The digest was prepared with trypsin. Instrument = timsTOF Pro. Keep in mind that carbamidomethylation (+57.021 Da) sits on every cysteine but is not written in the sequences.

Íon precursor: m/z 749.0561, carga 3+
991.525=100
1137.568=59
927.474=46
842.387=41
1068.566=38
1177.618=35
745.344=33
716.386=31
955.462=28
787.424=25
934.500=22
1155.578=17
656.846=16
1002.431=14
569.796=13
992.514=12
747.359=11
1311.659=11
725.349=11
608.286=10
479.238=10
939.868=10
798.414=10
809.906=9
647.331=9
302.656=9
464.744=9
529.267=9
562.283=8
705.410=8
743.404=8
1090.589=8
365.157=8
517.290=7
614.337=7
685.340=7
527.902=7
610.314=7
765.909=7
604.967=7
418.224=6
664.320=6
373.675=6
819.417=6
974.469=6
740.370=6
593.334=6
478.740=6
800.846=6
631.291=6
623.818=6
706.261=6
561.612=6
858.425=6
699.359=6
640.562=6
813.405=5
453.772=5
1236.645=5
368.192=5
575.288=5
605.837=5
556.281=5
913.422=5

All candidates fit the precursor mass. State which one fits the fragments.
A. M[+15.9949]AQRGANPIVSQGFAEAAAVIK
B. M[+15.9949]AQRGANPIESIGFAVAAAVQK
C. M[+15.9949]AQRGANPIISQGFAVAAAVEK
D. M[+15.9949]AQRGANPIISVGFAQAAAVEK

D, i.e. M[+15.9949]AQRGANPIISVGFAQAAAVEK.

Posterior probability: 0.99
Peak labels:
517.290 → y5
569.796 → b11-NH3²⁺
631.291 → b6
647.331 → b13-H2O²⁺
699.359 → y7-NH3
716.386 → y7
745.344 → b7
787.424 → y8
842.387 → b8
927.474 → b19-NH3²⁺
934.500 → y9
955.462 → b9
974.469 → y10-NH3
991.525 → y10
1068.566 → b10
1090.589 → y11
1137.568 → b11-H2O
1155.578 → b11
1177.618 → y12
1236.645 → b12-H2O
1311.659 → b13